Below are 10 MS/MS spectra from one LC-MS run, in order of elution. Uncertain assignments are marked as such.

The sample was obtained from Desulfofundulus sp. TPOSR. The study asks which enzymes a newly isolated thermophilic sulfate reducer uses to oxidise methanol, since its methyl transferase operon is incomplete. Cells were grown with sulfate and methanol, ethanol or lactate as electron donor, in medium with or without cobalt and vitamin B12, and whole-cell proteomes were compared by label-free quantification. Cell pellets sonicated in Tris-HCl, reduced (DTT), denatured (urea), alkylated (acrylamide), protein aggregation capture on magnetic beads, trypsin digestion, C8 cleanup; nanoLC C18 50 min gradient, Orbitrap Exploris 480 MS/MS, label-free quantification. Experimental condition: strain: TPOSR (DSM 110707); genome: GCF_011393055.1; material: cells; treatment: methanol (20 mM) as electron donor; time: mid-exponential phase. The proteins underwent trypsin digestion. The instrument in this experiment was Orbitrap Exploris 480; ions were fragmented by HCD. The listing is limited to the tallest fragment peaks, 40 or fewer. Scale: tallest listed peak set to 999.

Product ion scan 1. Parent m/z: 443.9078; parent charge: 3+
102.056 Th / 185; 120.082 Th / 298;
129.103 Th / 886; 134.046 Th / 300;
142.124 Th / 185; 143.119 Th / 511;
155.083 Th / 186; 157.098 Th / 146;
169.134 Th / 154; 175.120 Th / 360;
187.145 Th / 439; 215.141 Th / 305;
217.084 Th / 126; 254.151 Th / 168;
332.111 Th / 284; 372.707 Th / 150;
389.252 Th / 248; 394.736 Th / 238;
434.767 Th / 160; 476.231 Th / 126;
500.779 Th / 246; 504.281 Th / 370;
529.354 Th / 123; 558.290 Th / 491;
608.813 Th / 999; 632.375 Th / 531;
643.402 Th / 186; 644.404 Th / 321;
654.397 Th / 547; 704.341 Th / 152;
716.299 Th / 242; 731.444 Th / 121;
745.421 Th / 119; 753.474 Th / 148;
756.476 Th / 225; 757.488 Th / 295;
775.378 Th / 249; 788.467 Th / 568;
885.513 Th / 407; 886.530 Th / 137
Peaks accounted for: 129.103 -> int. GV-CO, 155.083 -> int. PG, 157.098 -> int. GV, 175.120 -> y_1, 187.145 -> a_2, 215.141 -> b_2, 217.084 -> int. TD, 254.151 -> int. PGV, 332.111 -> int. TDD, 389.252 -> y_3, 394.736 -> y_7^2+, 500.779 -> y_9^2+, 504.281 -> y_4, 558.290 -> y_10^2+, 608.813 -> y_11^2+, 632.375 -> y_5, 731.444 -> y_6, 788.467 -> y_7, 885.513 -> y_8
First choice: LTDDPGVKDTLR
Confidence: very strong
Chemical formula: C56H96N16O21; Mass error: +6.0 ppm; Bonds covered: 10 of 11

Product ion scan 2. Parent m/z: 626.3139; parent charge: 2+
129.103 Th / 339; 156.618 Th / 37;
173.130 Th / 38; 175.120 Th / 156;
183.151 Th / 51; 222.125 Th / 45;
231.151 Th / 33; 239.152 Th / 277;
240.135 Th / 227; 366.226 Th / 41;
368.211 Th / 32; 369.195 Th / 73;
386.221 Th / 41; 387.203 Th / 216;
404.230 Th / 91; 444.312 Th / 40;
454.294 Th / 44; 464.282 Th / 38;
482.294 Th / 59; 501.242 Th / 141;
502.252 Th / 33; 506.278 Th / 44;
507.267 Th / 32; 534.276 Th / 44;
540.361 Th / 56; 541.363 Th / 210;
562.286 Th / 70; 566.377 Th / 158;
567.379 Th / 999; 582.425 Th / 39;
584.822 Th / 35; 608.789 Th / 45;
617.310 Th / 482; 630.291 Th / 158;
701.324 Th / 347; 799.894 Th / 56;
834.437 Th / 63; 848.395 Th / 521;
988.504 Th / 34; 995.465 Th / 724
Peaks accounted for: 175.120 -> y_1, 239.152 -> b_2-H2O, 240.135 -> b_2-NH3, 369.195 -> y_3-H2O, 386.221 -> b_3-H2O, 387.203 -> y_3, 404.230 -> b_3, 501.242 -> y_4, 534.276 -> b_4-NH3, 562.286 -> y_9^2+, 617.310 -> prec-H2O^2+, 630.291 -> y_5, 701.324 -> y_6, 848.395 -> y_7, 995.465 -> y_8
First choice: QKFFAENPDR
Confidence: very strong
Chemical formula: C56H82N16O17; Mass error: +7.1 ppm; Bonds covered: 8 of 9; From protein: DUF2680 domain-containing protein (SAMN02745219_00700, A0A1M6CJ99)

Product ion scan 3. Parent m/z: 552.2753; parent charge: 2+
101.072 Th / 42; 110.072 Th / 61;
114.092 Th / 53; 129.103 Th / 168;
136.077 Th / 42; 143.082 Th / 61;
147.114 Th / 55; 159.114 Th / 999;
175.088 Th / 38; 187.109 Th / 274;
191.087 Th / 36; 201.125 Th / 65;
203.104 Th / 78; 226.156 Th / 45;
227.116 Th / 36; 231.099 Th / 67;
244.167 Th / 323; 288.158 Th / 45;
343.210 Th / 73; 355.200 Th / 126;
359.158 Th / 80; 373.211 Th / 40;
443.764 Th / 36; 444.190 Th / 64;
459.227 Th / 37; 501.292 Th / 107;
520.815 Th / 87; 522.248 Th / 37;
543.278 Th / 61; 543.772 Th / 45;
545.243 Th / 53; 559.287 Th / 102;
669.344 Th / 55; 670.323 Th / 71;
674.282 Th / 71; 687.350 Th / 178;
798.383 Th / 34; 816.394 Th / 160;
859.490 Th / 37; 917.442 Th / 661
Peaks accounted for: 101.072 -> Q immonium, 129.103 -> y_1-H2O, 147.114 -> y_1, 159.114 -> a_2, 187.109 -> b_2, 201.125 -> int. VT, 203.104 -> int. TE-CO, 226.156 -> y_2-H2O, 231.099 -> int. TE, 244.167 -> y_2, 288.158 -> b_3, 355.200 -> y_3-H2O, 359.158 -> int. TEQ, 373.211 -> y_3, 444.190 -> int. EQW, 459.227 -> y_7^2+, 545.243 -> int. TEQW, 559.287 -> y_4, 669.344 -> y_5-H2O, 670.323 -> y_5-NH3, 687.350 -> y_5, 798.383 -> y_6-H2O, 816.394 -> y_6, 917.442 -> y_7
First choice: SVTEQWEPK
Confidence: very strong
Chemical formula: C49H74N12O17; Mass error: +5.9 ppm; Bonds covered: 7 of 8; From protein: Methyl-viologen-reducing hydrogenase, delta subunit (SAMN02745219_00918, A0A1M6DI77)

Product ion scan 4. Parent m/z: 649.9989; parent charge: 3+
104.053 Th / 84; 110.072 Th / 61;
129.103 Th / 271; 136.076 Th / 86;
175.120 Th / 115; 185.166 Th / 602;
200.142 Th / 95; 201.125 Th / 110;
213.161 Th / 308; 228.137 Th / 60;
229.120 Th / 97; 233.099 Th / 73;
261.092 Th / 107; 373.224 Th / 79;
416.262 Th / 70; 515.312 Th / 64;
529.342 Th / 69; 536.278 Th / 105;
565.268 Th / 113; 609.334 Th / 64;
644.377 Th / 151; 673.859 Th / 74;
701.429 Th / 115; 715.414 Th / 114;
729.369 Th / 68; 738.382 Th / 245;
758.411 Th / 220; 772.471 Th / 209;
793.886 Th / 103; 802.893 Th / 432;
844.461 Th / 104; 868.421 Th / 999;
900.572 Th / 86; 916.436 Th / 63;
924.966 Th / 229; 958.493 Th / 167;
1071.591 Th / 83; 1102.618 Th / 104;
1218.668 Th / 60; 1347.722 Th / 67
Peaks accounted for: 104.053 -> M immonium, 175.120 -> y_1, 185.166 -> a_2, 200.142 -> int. KA, 213.161 -> b_2, 261.092 -> int. ME, 416.262 -> y_3, 529.342 -> y_4, 609.334 -> y_11^2+, 673.859 -> y_12^2+, 701.429 -> y_6, 729.369 -> y_13-H2O^2+, 738.382 -> y_13^2+, 772.471 -> y_7, 793.886 -> y_14-H2O^2+, 802.893 -> y_14^2+, 868.421 -> y_15^2+, 900.572 -> y_8, 916.436 -> y_16-NH3^2+, 924.966 -> y_16^2+, 1102.618 -> y_10
First choice: VLMEEEDSDKATALLQR
Confidence: very strong
Chemical formula: C81H138N22O31S; Mass error: +6.6 ppm; Bonds covered: 13 of 16; From protein: Predicted nucleic acid-binding protein, contains PIN domain (SAMN02745219_03487, A0A1M6MNL7)

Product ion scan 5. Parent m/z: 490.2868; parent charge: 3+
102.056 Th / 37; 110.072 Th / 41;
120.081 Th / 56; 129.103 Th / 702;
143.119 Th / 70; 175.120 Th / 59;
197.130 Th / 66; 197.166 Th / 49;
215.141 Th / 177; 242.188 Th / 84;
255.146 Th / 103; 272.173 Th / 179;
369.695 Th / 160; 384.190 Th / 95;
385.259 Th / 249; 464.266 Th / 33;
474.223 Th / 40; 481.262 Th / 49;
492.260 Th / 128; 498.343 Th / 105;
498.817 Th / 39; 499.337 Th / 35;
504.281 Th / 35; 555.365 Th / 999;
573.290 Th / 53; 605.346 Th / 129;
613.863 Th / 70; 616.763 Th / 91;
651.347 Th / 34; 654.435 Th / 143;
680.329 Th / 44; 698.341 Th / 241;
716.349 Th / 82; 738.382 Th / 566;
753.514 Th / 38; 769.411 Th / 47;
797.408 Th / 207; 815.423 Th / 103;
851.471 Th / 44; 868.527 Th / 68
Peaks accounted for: 102.056 -> a_1, 175.120 -> y_1, 215.141 -> a_2, 255.146 -> y_2-NH3, 272.173 -> y_2, 385.259 -> y_3, 474.223 -> int. TEKD, 498.343 -> y_4, 498.817 -> y_9^2+, 555.365 -> y_5, 605.346 -> y_11-NH3^2+, 613.863 -> y_11^2+, 654.435 -> y_6, 698.341 -> b_6-H2O, 716.349 -> b_6, 797.408 -> b_7-H2O, 815.423 -> b_7, 868.527 -> y_8
First choice: ELTEKDVVGILPR
Confidence: very strong
Chemical formula: C65H113N17O21; Mass error: +6.0 ppm; Bonds covered: 10 of 12; From protein: ATP-dependent 6-phosphofructokinase (pfkA, A0A1M6DFJ2)

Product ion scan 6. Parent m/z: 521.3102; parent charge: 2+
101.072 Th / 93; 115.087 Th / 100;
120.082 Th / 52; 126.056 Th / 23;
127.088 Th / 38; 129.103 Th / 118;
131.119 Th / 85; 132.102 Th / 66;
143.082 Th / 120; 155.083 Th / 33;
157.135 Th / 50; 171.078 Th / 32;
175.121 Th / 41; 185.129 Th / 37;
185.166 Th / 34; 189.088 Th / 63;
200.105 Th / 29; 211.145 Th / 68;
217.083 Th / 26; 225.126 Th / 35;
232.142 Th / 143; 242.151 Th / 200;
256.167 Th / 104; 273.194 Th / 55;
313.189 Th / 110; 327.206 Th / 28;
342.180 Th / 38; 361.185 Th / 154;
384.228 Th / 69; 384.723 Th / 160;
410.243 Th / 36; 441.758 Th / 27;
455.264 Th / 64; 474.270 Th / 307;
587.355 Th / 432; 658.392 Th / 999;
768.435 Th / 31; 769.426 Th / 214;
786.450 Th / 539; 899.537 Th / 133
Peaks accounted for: 101.072 -> Q immonium, 115.087 -> a_2, 143.082 -> b_2, 157.135 -> int. AL-CO, 175.121 -> y_1, 185.129 -> int. AL, 200.105 -> int. QA, 232.142 -> y_2, 242.151 -> int. LQ, 256.167 -> b_3, 313.189 -> int. ALQ, 361.185 -> y_3, 384.228 -> b_4, 384.723 -> y_7-H2O^2+, 441.758 -> y_8-NH3^2+, 455.264 -> b_5, 474.270 -> y_4, 587.355 -> y_5, 658.392 -> y_6, 768.435 -> y_7-H2O, 769.426 -> y_7-NH3, 786.450 -> y_7, 899.537 -> y_8
First choice: AALQAILEGR
Confidence: very strong
Chemical formula: C45H80N14O14; Mass error: +7.7 ppm; Bonds covered: 8 of 9

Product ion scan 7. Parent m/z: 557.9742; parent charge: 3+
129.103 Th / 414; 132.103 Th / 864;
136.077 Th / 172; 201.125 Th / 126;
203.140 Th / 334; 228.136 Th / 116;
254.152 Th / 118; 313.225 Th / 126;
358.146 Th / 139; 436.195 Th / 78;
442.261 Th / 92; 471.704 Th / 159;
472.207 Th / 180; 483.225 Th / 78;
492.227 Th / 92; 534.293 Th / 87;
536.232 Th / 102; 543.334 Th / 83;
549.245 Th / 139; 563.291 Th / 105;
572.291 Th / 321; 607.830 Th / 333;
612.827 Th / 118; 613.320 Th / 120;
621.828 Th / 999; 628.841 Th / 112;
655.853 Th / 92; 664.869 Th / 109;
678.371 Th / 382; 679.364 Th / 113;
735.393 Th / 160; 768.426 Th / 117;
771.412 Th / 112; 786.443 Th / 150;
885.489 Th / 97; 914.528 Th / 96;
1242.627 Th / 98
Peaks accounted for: nothing assigned
First choice: no confident match

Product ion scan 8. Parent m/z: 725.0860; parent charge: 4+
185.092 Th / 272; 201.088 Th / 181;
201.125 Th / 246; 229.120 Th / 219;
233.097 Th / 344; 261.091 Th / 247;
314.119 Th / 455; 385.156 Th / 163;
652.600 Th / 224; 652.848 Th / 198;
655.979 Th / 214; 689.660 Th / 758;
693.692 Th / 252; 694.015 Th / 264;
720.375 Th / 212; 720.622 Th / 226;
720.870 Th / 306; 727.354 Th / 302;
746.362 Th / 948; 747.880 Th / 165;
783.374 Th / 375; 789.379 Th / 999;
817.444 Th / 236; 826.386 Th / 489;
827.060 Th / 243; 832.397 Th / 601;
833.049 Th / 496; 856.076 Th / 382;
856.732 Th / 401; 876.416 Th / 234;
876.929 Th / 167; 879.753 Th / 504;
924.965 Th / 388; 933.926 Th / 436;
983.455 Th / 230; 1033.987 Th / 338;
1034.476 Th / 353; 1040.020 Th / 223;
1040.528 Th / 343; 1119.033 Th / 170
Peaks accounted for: 201.088 -> int. AE, 201.125 -> int. TV, 233.097 -> a_2, 261.091 -> b_2, 314.119 -> b_3-H2O, 385.156 -> b_4-H2O, 655.979 -> y_16^3+, 689.660 -> y_17^3+, 727.354 -> y_18^3+, 746.362 -> y_19^3+, 789.379 -> y_20^3+, 832.397 -> y_21^3+, 856.076 -> y_22^3+, 876.416 -> y_14^2+, 879.753 -> y_23^3+, 933.926 -> y_15^2+, 983.455 -> y_16^2+, 1033.987 -> y_17^2+, 1119.033 -> y_19^2+
First choice: EMAAEEGLTVDEEAFARAMEEQRER
Confidence: strong
Chemical formula: C118H189N35O46S2; Mass error: +6.3 ppm; Bonds covered: 10 of 24; From protein: Alanine--tRNA ligase (alaS, A0A1M6ID53)

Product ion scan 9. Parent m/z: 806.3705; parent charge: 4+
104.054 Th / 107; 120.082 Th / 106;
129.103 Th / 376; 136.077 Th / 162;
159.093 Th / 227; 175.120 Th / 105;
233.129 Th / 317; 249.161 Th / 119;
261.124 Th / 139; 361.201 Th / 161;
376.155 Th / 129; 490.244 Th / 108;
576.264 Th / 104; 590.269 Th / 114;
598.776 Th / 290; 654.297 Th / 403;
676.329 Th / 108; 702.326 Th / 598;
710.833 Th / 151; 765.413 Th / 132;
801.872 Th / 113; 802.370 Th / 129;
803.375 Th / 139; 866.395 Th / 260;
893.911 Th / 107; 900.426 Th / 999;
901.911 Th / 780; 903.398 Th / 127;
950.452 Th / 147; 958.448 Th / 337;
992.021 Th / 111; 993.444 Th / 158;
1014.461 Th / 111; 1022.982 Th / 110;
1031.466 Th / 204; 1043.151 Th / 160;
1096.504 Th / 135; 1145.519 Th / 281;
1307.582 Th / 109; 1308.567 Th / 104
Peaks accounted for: 104.054 -> M immonium, 136.077 -> Y immonium, 159.093 -> W immonium, 175.120 -> y_1, 233.129 -> a_2, 261.124 -> b_2, 361.201 -> y_2, 376.155 -> b_3, 490.244 -> y_3, 590.269 -> b_10^2+, 654.297 -> b_11^2+, 676.329 -> b_6, 702.326 -> b_12-NH3^2+, 710.833 -> b_12^2+, 801.872 -> y_13^2+, 802.370 -> b_14-NH3^2+, 866.395 -> y_14^2+, 901.911 -> y_15^2+, 958.448 -> y_16^2+, 993.444 -> b_9, 1307.582 -> b_11
First choice: PYDATKMADWQIAEEAEK(ac)NM(ox)PTPGEWR
Confidence: strong
Chemical formula: C141H208N36O47S2; Mass error: +2.9 ppm; Bonds covered: 12 of 26; From protein: Formate--tetrahydrofolate ligase (fhs, A0A1M6DXT7)

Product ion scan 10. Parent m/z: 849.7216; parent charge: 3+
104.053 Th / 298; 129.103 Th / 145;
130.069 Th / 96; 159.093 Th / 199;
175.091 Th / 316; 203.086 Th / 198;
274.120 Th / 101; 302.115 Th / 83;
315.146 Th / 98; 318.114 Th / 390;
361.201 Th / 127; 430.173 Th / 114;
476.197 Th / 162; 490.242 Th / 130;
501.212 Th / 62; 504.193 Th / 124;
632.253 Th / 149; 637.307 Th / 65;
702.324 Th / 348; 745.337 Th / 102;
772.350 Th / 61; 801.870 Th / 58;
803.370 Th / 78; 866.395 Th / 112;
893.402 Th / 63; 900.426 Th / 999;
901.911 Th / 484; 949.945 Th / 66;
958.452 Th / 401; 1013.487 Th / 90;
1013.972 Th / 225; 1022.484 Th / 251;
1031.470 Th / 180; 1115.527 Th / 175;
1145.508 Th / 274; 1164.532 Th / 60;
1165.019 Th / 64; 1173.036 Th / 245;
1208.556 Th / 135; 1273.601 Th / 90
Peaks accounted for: 104.053 -> M immonium, 159.093 -> W immonium, 175.091 -> a_2, 203.086 -> b_2, 274.120 -> int. DW-CO, 302.115 -> int. DW, 315.146 -> int. WQ, 318.114 -> b_3, 361.201 -> y_2, 430.173 -> int. DWQ, 476.197 -> a_4, 490.242 -> y_3, 501.212 -> int. ADWQ, 504.193 -> b_4, 632.253 -> b_5, 637.307 -> y_10^2+, 745.337 -> b_6, 801.870 -> y_13^2+, 866.395 -> y_14^2+, 893.402 -> y_15-NH3^2+, 901.911 -> y_15^2+, 949.945 -> y_16-NH3^2+, 958.452 -> y_16^2+, 1013.972 -> y_17-NH3^2+, 1022.484 -> y_17^2+, 1115.527 -> y_18^2+, 1145.508 -> b_10, 1164.532 -> y_19-NH3^2+, 1173.036 -> y_19^2+, 1208.556 -> y_20^2+, 1273.601 -> y_10
First choice: MADWQIAEEAEK(ac)NM(ox)PTPGEWR
Confidence: very strong
Chemical formula: C110H163N29O37S2; Mass error: +8.8 ppm; Bonds covered: 12 of 20; From protein: Formate--tetrahydrofolate ligase (fhs, A0A1M6DXT7)